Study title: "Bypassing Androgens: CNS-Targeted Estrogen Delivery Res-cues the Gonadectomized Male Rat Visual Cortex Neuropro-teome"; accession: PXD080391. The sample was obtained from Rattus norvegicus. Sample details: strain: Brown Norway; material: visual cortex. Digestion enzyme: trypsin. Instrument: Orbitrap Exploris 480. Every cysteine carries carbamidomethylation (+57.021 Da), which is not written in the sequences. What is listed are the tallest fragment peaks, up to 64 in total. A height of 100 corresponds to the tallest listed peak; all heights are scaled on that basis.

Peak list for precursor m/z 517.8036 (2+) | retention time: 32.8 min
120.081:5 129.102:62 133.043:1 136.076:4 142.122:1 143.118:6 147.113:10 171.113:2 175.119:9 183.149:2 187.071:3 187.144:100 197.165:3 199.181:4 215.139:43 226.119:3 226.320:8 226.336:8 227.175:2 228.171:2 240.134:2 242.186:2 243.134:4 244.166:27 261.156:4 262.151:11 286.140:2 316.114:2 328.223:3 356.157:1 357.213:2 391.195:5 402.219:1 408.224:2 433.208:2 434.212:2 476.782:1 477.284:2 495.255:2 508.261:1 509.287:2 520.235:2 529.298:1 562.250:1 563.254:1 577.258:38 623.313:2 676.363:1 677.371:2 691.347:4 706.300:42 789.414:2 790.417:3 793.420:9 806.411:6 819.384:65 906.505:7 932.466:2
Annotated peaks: 147.113 y1 +K | 261.156 y2 +N | 408.224 y3 +F | 495.255 y4 +S | 623.313 y5 +Q | 793.420 y7 +GI | 906.505 y8 +L | 242.186 b2 +KL | 129.102 y1-H2O | 391.195 y3-NH3 | 509.287 p-NH3++ | 120.081 imm F
Sequence: KLGIQSFNK [90%]
Mods: none
Elemental formula: C47H79N13O13
Calculated mass: 1033.5920 Da
Explained intensity: 21%
From protein: CD34 antigen (Predicted) (Cd34, A0A0G2K983)
Order taken from the database: G3-I4
Likely also present: TLLEGEESR, charge 2, m/z 517.26; its peaks: 175.119 y1 | 215.139 b2 | 262.151 y2 | 328.223 b3 | 520.235 y4 | 577.258 y5 | 706.300 y6 | 819.384 y7 | 932.466 y8